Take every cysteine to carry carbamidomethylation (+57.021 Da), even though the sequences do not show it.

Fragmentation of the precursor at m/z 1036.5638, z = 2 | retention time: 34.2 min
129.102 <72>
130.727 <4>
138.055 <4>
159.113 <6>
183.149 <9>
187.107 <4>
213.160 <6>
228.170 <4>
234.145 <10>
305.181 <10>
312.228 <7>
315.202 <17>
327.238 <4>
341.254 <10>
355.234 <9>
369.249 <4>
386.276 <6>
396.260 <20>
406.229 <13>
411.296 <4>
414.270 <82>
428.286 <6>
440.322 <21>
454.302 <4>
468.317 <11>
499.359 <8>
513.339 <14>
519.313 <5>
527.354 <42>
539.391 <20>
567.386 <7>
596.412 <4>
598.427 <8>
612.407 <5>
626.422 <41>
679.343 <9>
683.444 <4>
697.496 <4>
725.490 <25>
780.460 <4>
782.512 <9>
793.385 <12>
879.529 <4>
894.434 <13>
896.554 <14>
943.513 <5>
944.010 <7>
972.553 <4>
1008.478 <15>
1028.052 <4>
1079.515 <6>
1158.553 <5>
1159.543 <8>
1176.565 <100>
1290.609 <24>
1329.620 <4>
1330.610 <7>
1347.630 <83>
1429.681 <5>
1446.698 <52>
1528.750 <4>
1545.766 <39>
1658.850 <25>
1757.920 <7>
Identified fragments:
m/z 234.145: y2
m/z 305.181: y3
m/z 406.229: y4
m/z 519.313: y5
m/z 679.343: y6
m/z 793.385: y7
m/z 894.434: y8
m/z 1008.478: y9
m/z 1079.515: y10
m/z 1176.565: y11
m/z 1290.609: y12
m/z 1347.630: y13
m/z 1446.698: y14
m/z 1545.766: y15
m/z 1658.850: y16
m/z 1757.920: y17
m/z 943.513: y18 2+
m/z 187.107: b2
m/z 315.202: b3
m/z 414.270: b4
m/z 527.354: b5
m/z 626.422: b6
m/z 725.490: b7
m/z 782.512: b8
m/z 896.554: b9
m/z 129.102: y1-H2O
m/z 1158.553: y11-H2O
m/z 1159.543: y11-NH3
m/z 1329.620: y13-H2O
m/z 1330.610: y13-NH3
m/z 1429.681: y14-NH3
m/z 1528.750: y15-NH3
m/z 396.260: b4-H2O
m/z 879.529: b9-NH3
m/z 159.113: a2
m/z 386.276: a4
m/z 499.359: a5
m/z 598.427: a6
m/z 697.496: a7
m/z 1028.052: precursor-NH3 2+
m/z 213.160: int VI
m/z 228.170: int VK
m/z 312.228: int VIV
m/z 327.238: int VKV
m/z 341.254: int KVI
m/z 369.249: int IVVG
m/z 411.296: int VIVV
m/z 440.322: int VKVI
m/z 944.010: y18 2+ isotope
Assignment: SVKVIVVGNPANTNCLTASK, probability 0.99
Mods: only the fixed ones
Molecular formula: C88H154N26O29S
Monoisotopic mass: 2071.1096 Da
Error: +1.7 ppm
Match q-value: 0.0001
Taxon: Homo sapiens
Measured neutral mass: 2071.113 Da

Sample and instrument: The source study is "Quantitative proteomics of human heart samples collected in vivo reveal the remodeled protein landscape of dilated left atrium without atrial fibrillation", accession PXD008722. Organism(s): Homo sapiens. The sample: material: right atrium biopsy; clinical group: mitral valve regurgitation; fraction: 5. The digest was prepared with trypsin. Mass spectrometer: Q Exactive. Fragmentation method: HCD.